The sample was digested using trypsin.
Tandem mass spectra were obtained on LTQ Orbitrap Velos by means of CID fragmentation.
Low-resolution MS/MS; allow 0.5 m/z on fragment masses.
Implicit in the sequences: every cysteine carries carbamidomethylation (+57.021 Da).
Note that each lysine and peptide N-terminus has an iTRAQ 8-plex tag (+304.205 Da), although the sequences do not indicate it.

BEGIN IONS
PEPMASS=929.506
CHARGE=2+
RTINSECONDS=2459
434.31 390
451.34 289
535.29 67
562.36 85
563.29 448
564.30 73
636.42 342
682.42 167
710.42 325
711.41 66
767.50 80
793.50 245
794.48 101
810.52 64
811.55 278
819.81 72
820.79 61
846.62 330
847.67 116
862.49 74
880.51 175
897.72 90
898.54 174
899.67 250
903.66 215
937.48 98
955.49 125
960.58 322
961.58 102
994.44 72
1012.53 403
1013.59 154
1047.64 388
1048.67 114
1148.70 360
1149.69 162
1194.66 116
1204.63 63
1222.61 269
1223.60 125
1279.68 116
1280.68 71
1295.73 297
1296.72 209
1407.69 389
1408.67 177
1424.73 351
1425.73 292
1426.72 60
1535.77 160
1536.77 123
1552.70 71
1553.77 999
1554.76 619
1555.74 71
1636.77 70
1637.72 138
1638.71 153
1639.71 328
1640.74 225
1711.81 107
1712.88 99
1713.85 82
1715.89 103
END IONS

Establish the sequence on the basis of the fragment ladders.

The precursor at m/z 929.506 with charge 2+ has a neutral mass of 1856.997 Da.

y ladder, starting at 19.018 for water plus a proton, read from the C-terminus:
y1 451.34: +432.32 = K(+304.21)
y3 636.42: +185.08 = possibly A + N, or G + Q (order not shown)
y5 846.62: +210.20 = possibly L/I + P (order not shown)
y6 903.66: +57.04 = G
y7 960.58: +56.92 = G
y8 1047.64: +87.06 = S
y9 1148.70: +101.06 = T
y10 1295.73: +147.03 = F
y11 1424.73: +129.00 = E
Spacing between the final y ion and MH+: 433.27 = E with the terminal +304.21

The b ions, taken from the N-terminus, build up from a proton (1.007):
b1 434.31: +433.30 = E with the terminal +304.21
b2 563.29: +128.98 = E
b3 710.42: +147.13 = F
b4 811.55: +101.13 = T
b5 898.54: +86.99 = S
b6 955.49: +56.95 = G
b7 1012.53: +57.04 = G
b9 1222.61: +210.08 = possibly L/I + P (order not shown)
b10 1279.68: +57.07 = G
b11 1407.69: +128.01 = Q
From the end of the b ladder to the whole peptide (MH+, less water): 432.30 = K(+304.21)

That gives EEFTSGG{210.08}GQK; these steps do not settle the rest.

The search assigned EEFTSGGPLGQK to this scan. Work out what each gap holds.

- PL: calculated 210.137, observed 210.08
The peptide's calculated mass is 1857.009 Da.

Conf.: 99%
Ion assignments: 451.34 is y1 | 636.42 is y3 | 846.62 is y5 | 903.66 is y6 | 960.58 is y7 | 1047.64 is y8 | 1148.70 is y9 | 1295.73 is y10 | 1424.73 is y11 | 434.31 is b1 | 563.29 is b2 | 710.42 is b3 | 811.55 is b4 | 898.54 is b5 | 955.49 is b6 | 1012.53 is b7 | 1222.61 is b9 | 1279.68 is b10 | 1407.69 is b11 | 562.36 is y2-NH3 | 793.50 is b4-H2O | 880.51 is b5-H2O | 937.48 is b6-H2O | 994.44 is b7-H2O | 1204.63 is b9-H2O | 535.29 is a2 | 682.42 is a3 | 1194.66 is a9 | 564.30 is b2+i | 711.41 is b3+i | 794.48 is b4-H2O+i | 847.67 is y5+i | 961.58 is y7+i | 1013.59 is b7+i | 1048.67 is y8+i | 1149.69 is y9+i | 1223.60 is b9+i | 1280.68 is b10+i | 1296.72 is y10+i | 1408.67 is b11+i | 1425.73 is y11+i